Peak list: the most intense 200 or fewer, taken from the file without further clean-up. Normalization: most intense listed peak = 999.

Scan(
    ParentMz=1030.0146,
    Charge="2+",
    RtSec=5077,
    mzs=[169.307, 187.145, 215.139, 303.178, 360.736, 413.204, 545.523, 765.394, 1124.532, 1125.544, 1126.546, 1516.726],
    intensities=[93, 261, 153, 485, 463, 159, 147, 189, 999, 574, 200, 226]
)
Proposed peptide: TIESLYIDPFDLFSDQR
Estimated confidence: 90%
Modified residues: none
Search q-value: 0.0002
From protein: Uncharacterized protein (DDB_G0282641, Q54S68)
Protein positions: 594-610
Observed mass: 2058.015 Da
Matched peaks:
a_2: 187.145
b_2: 215.139
y_2: 303.178
b_4-18: 413.204
y_6: 765.394
y_9: 1124.532
y_9 13C: 1125.544
y_9 13C2: 1126.546

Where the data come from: Organism of origin: Dictyostelium discoideum. The protease used was trypsin. MS instrument: Q Exactive | fragmentation: HCD.